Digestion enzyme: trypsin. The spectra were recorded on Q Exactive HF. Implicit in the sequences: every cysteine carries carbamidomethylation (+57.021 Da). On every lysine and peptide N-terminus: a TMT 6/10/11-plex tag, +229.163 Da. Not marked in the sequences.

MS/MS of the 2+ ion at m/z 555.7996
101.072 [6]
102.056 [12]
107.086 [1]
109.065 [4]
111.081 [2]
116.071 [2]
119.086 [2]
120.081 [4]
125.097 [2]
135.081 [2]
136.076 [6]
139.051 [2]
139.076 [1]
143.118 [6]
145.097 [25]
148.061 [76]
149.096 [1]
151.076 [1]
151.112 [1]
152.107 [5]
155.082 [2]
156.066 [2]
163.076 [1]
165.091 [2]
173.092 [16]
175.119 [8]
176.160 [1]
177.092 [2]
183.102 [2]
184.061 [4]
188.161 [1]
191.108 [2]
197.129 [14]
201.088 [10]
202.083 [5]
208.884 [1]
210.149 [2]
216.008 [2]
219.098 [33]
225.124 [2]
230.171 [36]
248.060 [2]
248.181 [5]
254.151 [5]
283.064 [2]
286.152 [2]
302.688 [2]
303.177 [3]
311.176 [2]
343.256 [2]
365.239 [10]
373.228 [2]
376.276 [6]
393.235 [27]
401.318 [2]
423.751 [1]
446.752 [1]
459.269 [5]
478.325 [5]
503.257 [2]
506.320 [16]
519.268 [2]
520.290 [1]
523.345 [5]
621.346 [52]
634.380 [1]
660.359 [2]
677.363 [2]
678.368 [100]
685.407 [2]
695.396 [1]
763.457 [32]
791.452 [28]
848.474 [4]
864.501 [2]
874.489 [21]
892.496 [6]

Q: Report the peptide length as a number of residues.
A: Residue count: 8.

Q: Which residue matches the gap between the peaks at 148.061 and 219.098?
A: The interval measures 71.037 and matches alanine (A), residue mass 71.037.

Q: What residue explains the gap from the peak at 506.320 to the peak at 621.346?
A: The gap equals 115.026 and corresponds to aspartate (D), which has a residue mass of 115.027.

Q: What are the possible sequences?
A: YLDGLTAE (almost certain, 99%)

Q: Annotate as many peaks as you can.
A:
Imm-E	102.056
Imm-Y	136.076
int TA-CO	145.097
y1+	148.061
int TA-H2O	155.082
int TA	173.092
y2-H2O+	201.088
y2+	219.098
intact tag	230.171
a1+	365.239
b1+	393.235
a2+	478.325
b2+	506.320
b3+	621.346
b4-H2O+	660.359
b4+	678.368
a5+	763.457
b5+	791.452
a6+	864.501
b6-H2O+	874.489
b6+	892.496

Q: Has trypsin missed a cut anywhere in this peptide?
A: The peptide contains none.

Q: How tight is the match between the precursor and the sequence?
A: Calculated m/z: 555.7976; error: +3.5 ppm.

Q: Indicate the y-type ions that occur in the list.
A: y1 and y2.

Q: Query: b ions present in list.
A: b1, b2, b3, b4, b5 and b6.